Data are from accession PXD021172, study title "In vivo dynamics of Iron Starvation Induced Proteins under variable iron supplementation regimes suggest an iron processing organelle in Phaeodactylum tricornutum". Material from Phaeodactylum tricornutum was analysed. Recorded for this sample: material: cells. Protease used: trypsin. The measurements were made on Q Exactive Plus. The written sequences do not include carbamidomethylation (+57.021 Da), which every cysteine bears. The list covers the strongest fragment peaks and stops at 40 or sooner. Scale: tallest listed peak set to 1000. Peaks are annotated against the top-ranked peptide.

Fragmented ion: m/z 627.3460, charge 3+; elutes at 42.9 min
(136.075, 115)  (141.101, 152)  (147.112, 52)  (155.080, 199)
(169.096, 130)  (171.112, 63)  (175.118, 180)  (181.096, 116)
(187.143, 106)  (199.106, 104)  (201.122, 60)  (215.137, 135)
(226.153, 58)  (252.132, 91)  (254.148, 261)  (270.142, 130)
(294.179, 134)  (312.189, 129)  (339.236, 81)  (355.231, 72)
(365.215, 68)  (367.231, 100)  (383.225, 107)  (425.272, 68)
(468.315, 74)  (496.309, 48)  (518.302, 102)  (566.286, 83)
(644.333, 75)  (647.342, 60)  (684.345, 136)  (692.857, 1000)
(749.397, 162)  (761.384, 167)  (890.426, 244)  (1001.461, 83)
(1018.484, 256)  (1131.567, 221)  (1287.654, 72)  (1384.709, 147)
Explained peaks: y1 at 175.118 | y4 at 518.302 | y5 at 647.342 | y6 at 761.384 | y7 at 890.426 | y8 at 1018.484 | y9 at 1131.567 | y9++ at 566.286 | y11 at 1287.654 | y11++ at 644.333 | y12 at 1384.709 | y12++ at 692.857 | y13++ at 749.397 | b2 at 169.096 | b3 at 270.142 | b4 at 383.225 | b5 at 496.309 | y8-NH3 at 1001.461 | y12-NH3++ at 684.345 | b3-H2O at 252.132 | b4-H2O at 365.215 | a2 at 141.101 | a4 at 355.231 | a5 at 468.315 | int PG at 155.080 | int PT-CO at 171.112 | int PT-H2O at 181.096 | int TL-CO at 187.143 | int PT at 199.106 | int TL at 215.137 | int PGV at 254.148 | int PTL-H2O at 294.179 | int PTL at 312.189 | int LPGV at 367.231 | int PTLL at 425.272
Ranked matches: {"APTLLPGVLQENESQKR": 0.99}
PTMs: none; Theoretical neutral mass: 1879.0163 Da; Error: -0.1 ppm; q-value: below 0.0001; Source protein: Transmembrane protein (PTTT1_LOCUS18944, A0A8J9SUI1); Location: 131-147; Organism: Phaeodactylum tricornutum; Observed mass: 1879.016 Da; Stretches of unproven order: A1-P2, G7-V8, S14-K16